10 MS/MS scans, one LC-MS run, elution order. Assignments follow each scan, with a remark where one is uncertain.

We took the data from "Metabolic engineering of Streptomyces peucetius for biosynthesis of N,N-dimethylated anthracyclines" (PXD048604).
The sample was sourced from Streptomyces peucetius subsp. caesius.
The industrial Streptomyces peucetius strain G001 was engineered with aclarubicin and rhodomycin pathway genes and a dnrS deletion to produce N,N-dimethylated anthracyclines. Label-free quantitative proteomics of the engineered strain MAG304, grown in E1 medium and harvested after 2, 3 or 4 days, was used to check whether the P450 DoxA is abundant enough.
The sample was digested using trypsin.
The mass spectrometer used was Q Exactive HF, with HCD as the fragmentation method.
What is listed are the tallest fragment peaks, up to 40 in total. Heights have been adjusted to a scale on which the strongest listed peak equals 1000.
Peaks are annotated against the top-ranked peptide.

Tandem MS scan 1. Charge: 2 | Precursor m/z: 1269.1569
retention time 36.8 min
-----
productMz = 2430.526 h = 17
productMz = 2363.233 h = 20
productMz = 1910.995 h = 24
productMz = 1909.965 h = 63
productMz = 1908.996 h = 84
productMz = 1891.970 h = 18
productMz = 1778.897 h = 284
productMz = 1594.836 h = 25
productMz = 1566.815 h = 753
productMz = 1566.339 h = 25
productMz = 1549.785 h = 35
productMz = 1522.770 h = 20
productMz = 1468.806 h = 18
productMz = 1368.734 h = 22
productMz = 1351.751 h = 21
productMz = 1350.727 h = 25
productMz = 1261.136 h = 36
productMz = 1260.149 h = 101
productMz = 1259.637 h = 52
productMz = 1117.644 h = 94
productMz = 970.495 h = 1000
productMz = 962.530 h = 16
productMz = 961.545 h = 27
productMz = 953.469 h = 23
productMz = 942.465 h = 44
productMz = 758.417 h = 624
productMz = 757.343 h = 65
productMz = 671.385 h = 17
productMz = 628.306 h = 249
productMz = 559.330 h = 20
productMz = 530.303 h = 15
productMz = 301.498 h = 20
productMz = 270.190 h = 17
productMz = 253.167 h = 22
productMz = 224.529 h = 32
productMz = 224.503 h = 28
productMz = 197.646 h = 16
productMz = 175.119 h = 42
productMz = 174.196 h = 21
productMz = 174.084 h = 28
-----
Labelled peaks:
| m/z | ion |
|---|---|
| 175.119 | y1 +R |
| 671.385 | y7 |
| 758.417 | y8 +S |
| 970.495 | y10 +PD |
| 1594.836 | y16 |
| 1908.996 | y19 +EGK |
| 270.190 | b2 +LR |
| 628.306 | b6 |
| 757.343 | b7 +E |
| 942.465 | b9 +GK |
| 1350.727 | b13 |
| 1566.815 | b15 +TD |
| 1778.897 | b17 +PD |
| 953.469 | y10-NH3 |
| 1891.970 | y19-NH3 |
| 253.167 | b2-NH3 |
| 1549.785 | b15-NH3 |
| 1259.637 | p-H2O++ |
| 1260.149 | p-NH3++ |
Top candidate: LREGGDEGKPVVLTDPDSPAGSALR via the M+1 peak, fairly confident
Modifications: none | Elemental formula: C107H178N32O39 | Protein: Iron-sulfur cluster carrier protein (OGH68_24060, A0ABY6IE63) | Neutral mass: 2536.299 Da (M+1 peak)

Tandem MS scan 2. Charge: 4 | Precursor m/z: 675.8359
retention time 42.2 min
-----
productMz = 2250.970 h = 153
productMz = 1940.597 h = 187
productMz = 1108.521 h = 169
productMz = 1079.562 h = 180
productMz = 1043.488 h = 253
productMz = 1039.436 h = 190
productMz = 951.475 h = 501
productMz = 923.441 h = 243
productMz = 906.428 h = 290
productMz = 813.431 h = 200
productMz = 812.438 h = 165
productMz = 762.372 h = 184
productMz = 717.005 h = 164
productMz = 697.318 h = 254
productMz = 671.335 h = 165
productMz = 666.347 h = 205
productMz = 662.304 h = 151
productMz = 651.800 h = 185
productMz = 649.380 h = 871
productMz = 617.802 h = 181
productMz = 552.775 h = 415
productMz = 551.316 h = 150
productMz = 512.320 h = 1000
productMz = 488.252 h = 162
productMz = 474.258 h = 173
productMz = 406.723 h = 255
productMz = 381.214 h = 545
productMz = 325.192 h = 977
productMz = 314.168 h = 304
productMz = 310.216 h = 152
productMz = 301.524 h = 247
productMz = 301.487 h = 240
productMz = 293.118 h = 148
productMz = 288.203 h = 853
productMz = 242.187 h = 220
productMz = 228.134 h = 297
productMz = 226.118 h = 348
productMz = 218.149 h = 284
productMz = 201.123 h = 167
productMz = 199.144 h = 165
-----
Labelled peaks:
| m/z | ion |
|---|---|
| 218.149 | y2 +AK |
| 381.214 | y3 +Y |
| 551.316 | y5 +AV |
| 666.347 | y6 +D |
| 951.475 | y9 +GDL |
| 1079.562 | y10 +K |
| 512.320 | b4 |
| 649.380 | b5 +H |
| 325.192 | b5++ |
| 812.438 | b6 +Y |
| 406.723 | b6++ |
| 488.252 | b7++ +Y |
| 552.775 | b8++ +E |
| 697.318 | b10++ +EC(cam) |
| 717.005 | b17+++ |
| 201.123 | y2-NH3 |
| 671.335 | p-NH3++++ |
| 228.134 | internal-LN |
Top candidate: RLLEHYYEEC(cam)LNKGDLDAVYAK via the M+1 peak, confident
Modifications: carbamidomethylation on C10 | Elemental formula: C120H183N31O38S | Neutral mass: 2699.314 Da (M+1 peak)

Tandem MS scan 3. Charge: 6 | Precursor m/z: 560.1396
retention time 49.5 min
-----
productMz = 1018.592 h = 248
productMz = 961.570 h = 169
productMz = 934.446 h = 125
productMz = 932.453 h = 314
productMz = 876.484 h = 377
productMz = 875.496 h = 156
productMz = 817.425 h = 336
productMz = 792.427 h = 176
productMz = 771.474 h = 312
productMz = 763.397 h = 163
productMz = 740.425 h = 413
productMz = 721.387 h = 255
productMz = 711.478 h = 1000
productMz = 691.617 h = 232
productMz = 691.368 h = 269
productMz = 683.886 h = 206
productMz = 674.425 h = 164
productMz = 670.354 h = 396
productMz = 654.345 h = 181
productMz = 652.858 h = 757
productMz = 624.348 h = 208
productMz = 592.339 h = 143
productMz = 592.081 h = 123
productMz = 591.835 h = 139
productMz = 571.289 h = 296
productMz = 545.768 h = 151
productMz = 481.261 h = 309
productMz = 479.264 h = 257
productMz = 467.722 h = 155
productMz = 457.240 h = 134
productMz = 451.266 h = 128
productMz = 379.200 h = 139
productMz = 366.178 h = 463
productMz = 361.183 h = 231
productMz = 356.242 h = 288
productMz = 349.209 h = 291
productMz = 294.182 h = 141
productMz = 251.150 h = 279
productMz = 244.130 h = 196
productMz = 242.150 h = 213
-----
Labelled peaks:
| m/z | ion |
|---|---|
| 349.209 | y6++ |
| 624.348 | y12++ |
| 652.858 | y13++ +G |
| 721.387 | y14++ +H |
| 481.261 | y14+++ |
| 479.264 | b4 |
| 451.266 | a4 |
| 294.182 | internal-PVP |
| 366.178 | internal-DLH |
Top candidate: IDLHLPDADGPRPAVVFVHGGPVPAEARPTPR via the M+2 peak, tentative
Neutral mass: 3354.794 Da (M+2 peak)

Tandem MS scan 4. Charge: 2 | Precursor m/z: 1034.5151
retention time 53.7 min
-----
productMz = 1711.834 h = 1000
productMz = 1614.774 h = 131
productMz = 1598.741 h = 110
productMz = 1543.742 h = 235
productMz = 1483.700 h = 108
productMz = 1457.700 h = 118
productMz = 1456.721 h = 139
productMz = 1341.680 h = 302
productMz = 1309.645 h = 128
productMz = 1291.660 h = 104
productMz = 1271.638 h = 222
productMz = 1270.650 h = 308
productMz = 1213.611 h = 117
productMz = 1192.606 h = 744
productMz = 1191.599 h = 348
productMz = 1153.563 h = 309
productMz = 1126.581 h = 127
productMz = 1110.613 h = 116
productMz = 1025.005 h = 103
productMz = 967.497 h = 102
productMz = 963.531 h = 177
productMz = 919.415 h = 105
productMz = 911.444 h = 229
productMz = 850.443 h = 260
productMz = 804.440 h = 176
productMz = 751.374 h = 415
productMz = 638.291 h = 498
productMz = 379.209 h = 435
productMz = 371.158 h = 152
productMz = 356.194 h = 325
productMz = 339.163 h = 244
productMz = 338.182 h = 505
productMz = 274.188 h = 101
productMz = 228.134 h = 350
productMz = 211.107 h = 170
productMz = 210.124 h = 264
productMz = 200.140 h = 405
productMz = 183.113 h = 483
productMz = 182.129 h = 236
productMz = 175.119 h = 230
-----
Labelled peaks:
| m/z | ion |
|---|---|
| 175.119 | y1 +R |
| 379.209 | y3 +FG |
| 638.291 | y6 +GSD |
| 751.374 | y7 +I |
| 850.443 | y8 +V |
| 963.531 | y9 +L |
| 1126.581 | y10 +Y |
| 1270.650 | y12 +GS |
| 1341.680 | y13 +A |
| 1456.721 | y14 +D |
| 1543.742 | y15 +S |
| 1614.774 | y16 +A |
| 1711.834 | y17 +P |
| 228.134 | b2 +QV |
| 356.194 | b3 +Q |
| 911.444 | y18-H2O++ |
| 210.124 | b2-H2O |
| 211.107 | b2-NH3 |
| 338.182 | b3-H2O |
| 339.163 | b3-NH3 |
| 200.140 | a2 |
| 1025.005 | p-H2O++ |
| 371.158 | internal-PASD |
Top candidate: QVQPASDAGSYLVIGSDFGR via the M+1 peak, confident
Modifications: none | Elemental formula: C90H139N25O31 | Protein: SUKH-4 family immunity protein (OGH68_14425, A0ABY6I9A0) | Neutral mass: 2067.016 Da (M+1 peak)

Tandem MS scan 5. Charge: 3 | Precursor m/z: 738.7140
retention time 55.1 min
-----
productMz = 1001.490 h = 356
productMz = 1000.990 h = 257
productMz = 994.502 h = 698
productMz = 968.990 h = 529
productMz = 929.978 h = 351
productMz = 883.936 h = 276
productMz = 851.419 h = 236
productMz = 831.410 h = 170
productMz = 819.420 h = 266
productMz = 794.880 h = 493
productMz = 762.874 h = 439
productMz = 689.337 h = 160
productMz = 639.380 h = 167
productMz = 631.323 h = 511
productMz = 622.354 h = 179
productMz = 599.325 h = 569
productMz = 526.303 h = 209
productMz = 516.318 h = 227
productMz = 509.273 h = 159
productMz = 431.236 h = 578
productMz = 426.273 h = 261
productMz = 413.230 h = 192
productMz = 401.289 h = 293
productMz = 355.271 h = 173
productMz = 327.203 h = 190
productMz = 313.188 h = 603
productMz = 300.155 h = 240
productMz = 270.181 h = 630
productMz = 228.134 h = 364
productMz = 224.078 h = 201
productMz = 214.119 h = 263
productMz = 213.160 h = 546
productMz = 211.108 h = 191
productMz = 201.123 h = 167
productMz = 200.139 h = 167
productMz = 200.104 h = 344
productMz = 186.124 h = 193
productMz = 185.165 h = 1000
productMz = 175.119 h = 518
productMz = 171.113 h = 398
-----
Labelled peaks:
| m/z | ion |
|---|---|
| 175.119 | y1 +R |
| 431.236 | y3 +QQ |
| 631.323 | y10++ |
| 794.880 | y13++ +PDD |
| 851.419 | y14++ +L |
| 1000.990 | y17++ +GLE |
| 213.160 | b2 +VL |
| 270.181 | b3 +G |
| 599.325 | y10-CH4SO++ |
| 762.874 | y13-CH4SO++ |
| 819.420 | y14-CH4SO++ |
| 968.990 | y17-CH4SO++ |
| 185.165 | a2 |
| 300.155 | internal-GLE |
| 1001.490 | y17++ isotope |
Top candidate: VLGLELPDDIREM(ox)VADQQR via the M+1 peak, fairly confident
Modifications: oxidation on M13 | Elemental formula: C93H157N27O33S | Neutral mass: 2213.120 Da (M+1 peak)

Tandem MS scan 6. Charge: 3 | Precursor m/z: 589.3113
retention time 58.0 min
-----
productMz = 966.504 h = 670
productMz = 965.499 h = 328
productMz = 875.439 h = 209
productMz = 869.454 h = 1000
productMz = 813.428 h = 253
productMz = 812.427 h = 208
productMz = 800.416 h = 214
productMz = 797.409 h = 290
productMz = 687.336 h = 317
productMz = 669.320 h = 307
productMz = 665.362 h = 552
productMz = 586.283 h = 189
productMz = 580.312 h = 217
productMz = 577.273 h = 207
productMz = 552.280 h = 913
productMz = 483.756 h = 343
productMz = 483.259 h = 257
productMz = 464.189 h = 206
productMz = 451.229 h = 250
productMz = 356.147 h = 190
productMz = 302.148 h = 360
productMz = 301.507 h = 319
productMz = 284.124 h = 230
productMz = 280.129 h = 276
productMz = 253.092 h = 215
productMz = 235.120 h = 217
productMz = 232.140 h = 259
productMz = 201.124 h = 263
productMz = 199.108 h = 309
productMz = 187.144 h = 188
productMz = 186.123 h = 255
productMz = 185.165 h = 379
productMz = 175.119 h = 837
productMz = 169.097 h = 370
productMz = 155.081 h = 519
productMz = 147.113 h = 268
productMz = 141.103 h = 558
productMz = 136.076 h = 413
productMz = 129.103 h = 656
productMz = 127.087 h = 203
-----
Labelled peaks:
| m/z | ion |
|---|---|
| 175.119 | y1 +R |
| 451.229 | y3 +FE |
| 552.280 | y4 +T |
| 665.362 | y5 +L |
| 812.427 | y6 +F |
| 869.454 | y7 +G |
| 966.504 | y8 +P |
| 483.756 | y8++ |
| 586.283 | b5 |
| 687.336 | b6 +T |
| 800.416 | b7 +I |
| 669.320 | b6-H2O |
| 127.087 | internal-PG-CO |
| 155.081 | internal-PG |
| 201.124 | internal-VT |
| 302.148 | internal-PGF |
Top candidate: (cam)-GDEKVTIPGFLTFER, doubtful / GDEK(cam)VTIPGFLTFER, doubtful / GDE(cam)KVTIPGFLTFER, doubtful / GD(cam)EKVTIPGFLTFER, doubtful
The fragments leave the site open.
Neutral mass: 1764.912 Da

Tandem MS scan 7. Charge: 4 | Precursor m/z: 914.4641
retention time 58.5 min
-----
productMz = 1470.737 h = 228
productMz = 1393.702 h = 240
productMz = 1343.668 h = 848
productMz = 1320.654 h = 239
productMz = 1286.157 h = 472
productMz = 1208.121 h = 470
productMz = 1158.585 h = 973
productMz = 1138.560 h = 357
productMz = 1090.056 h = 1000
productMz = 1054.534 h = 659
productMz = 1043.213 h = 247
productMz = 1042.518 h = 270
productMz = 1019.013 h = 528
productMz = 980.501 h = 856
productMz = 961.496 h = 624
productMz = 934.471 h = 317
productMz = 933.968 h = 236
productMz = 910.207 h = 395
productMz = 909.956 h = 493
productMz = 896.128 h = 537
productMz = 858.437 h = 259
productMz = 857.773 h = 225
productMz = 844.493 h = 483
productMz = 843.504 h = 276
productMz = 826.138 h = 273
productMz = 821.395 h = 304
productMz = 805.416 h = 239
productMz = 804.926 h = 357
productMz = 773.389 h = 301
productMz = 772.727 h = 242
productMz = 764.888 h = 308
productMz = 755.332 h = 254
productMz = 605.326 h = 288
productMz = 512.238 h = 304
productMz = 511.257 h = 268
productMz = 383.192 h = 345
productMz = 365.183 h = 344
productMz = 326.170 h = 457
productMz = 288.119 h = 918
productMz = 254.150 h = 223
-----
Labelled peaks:
| m/z | ion |
|---|---|
| 605.326 | y5 |
| 821.395 | y7 +SE |
| 934.471 | y8 +L |
| 804.926 | y14++ |
| 933.968 | y16++ +EE |
| 1019.013 | y18++ +GI |
| 1054.534 | y19++ +A |
| 1090.056 | y20++ +A |
| 1158.585 | y21++ +H |
| 772.727 | y21+++ |
| 1208.121 | y22++ +V |
| 1286.157 | y24++ +GV |
| 857.773 | y24+++ |
| 1343.668 | y25++ +N(deam) |
| 896.128 | y25+++ |
| 961.496 | y27+++ +PV |
| 980.501 | y28+++ +G |
| 1042.518 | y29+++ +W |
| 326.170 | b3-NH3 |
| 383.192 | b4-NH3 |
| 511.257 | b5-H2O |
| 512.238 | b5-NH3 |
| 755.332 | b7-NH3 |
| 1320.654 | b13-H2O |
| 764.888 | b15-H2O++ |
| 909.956 | p-NH3++++ |
| 254.150 | internal-GPV |
| 288.119 | internal-TGE |
| 910.207 | p-NH3++++ isotope |
Top candidate: QITGEWGPVN(deam)GVVHAAGIEEGRNFSLLSETTVER via the M+1 peak, fairly confident
Modifications: deamidation on N10 | Elemental formula: C159H249N45O54 | Neutral mass: 3653.827 Da (M+1 peak)

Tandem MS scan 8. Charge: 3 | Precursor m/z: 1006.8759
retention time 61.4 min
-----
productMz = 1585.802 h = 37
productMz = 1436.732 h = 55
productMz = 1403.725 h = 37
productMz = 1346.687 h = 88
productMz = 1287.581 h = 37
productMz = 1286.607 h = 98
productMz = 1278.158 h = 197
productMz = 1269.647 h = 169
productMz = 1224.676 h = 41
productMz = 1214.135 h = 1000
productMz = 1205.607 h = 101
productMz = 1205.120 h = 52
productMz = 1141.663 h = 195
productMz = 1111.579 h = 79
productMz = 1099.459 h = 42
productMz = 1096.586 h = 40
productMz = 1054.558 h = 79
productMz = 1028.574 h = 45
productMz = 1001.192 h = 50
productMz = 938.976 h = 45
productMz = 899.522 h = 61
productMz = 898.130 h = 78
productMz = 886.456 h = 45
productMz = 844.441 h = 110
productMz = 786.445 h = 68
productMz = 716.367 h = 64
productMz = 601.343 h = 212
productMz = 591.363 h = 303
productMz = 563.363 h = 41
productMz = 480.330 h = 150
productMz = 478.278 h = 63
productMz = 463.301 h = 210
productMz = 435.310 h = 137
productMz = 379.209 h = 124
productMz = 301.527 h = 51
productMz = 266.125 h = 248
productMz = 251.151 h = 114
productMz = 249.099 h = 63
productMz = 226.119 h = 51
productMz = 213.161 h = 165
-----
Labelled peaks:
| m/z | ion |
|---|---|
| 786.445 | y7 |
| 899.522 | y8 +I |
| 1028.574 | y9 +E |
| 1141.663 | y10 +L |
| 1214.135 | y22++ |
| 1278.158 | y23++ +Q |
| 1346.687 | y24++ +H |
| 898.130 | y24+++ |
| 213.161 | b2 +VL |
| 463.301 | b4 +IH |
| 591.363 | b5 +Q |
| 938.976 | b17++ |
| 1205.120 | y22-H2O++ |
| 1205.607 | y22-NH3++ |
| 1269.647 | y23-NH3++ |
| 435.310 | a4 |
| 563.363 | a5 |
| 226.119 | internal-QP |
| 251.151 | internal-IH |
| 266.125 | internal-HQ |
| 379.209 | internal-IHQ |
Top candidate: VLIHQPSSQTGREQLSDLEIAANEILR via the M+1 peak, fairly confident
Modifications: none | Elemental formula: C129H217N39O44 | Protein: ATP-dependent Clp protease proteolytic subunit (clpP, A0ABY6I8N9) | Neutral mass: 3017.606 Da (M+1 peak)

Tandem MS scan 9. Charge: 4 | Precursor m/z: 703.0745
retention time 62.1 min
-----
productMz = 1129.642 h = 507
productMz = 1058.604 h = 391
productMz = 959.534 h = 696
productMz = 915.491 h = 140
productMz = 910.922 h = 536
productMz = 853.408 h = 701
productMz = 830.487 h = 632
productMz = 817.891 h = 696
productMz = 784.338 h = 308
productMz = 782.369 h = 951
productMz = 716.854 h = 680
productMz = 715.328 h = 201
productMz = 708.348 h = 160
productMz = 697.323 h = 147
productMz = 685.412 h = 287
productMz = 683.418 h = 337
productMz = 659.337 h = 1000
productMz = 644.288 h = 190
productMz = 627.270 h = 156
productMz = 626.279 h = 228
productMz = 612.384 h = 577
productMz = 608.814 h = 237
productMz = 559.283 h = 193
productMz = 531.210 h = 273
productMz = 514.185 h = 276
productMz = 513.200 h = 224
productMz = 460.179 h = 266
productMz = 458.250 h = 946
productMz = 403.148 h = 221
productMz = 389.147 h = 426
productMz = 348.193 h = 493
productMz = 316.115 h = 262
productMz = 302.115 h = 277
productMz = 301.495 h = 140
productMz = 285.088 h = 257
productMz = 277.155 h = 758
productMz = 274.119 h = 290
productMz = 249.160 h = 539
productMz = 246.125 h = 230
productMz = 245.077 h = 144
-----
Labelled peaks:
| m/z | ion |
|---|---|
| 915.491 | y8 |
| 458.250 | y8++ |
| 559.283 | y10++ +SD |
| 608.814 | y11++ +V |
| 659.337 | y12++ +T |
| 716.854 | y13++ +D |
| 782.369 | y14++ +M |
| 817.891 | y15++ +A |
| 853.408 | y16++ +A |
| 910.922 | y17++ +D |
| 531.210 | b5 |
| 644.288 | b6 +L |
| 715.328 | b7 +A |
| 513.200 | b5-H2O |
| 626.279 | b6-H2O |
| 697.323 | b7-H2O |
| 245.077 | internal-DE |
| 246.125 | internal-SW-CO |
| 274.119 | internal-SW |
| 302.115 | internal-WD |
| 316.115 | internal-DEA |
| 389.147 | internal-SWD |
| 403.148 | internal-SDEA |
Top candidate: QSDEALASWDAAMDTVSDAAHAAYRR via the M+1 peak, fairly confident
Modifications: none | Elemental formula: C117H178N36O43S | Neutral mass: 2808.269 Da (M+1 peak)

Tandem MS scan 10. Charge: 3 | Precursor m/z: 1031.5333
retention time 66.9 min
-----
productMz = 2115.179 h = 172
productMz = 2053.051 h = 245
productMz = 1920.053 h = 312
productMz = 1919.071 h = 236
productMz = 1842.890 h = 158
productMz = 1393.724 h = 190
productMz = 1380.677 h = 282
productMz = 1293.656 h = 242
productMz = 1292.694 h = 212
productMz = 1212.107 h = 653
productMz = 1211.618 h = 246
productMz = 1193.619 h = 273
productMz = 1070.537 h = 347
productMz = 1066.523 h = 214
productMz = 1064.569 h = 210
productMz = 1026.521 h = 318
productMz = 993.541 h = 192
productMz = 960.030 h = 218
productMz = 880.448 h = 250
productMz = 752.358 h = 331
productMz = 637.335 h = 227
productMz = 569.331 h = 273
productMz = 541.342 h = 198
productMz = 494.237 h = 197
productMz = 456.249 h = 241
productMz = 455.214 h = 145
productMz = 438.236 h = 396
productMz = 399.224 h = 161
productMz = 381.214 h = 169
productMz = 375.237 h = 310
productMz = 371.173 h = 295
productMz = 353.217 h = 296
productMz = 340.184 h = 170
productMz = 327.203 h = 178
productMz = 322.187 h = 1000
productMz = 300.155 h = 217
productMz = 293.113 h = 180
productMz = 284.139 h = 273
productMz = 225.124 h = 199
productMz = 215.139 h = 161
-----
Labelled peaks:
| m/z | ion |
|---|---|
| 322.187 | y2 +FR |
| 494.237 | y4 +GD |
| 1066.523 | y9 |
| 1293.656 | y12 +GAV |
| 1380.677 | y13 +S |
| 1026.521 | y20++ |
| 1211.618 | y23++ +PWS |
| 300.155 | b3 +ELG |
| 399.224 | b4 +V |
| 456.249 | b5 +G |
| 569.331 | b6 +I |
| 225.124 | b2-H2O |
| 381.214 | b4-H2O |
| 438.236 | b5-H2O |
| 215.139 | a2 |
| 284.139 | internal-PW |
| 327.203 | internal-LGVG |
| 371.173 | internal-PWS |
Top candidate: ELGVGIVPWSPLGSGFLSGAVSEVKEGDFR via the M+3 peak, fairly confident
Modifications: none | Elemental formula: C141H217N35O43 | Neutral mass: 3091.578 Da (M+3 peak)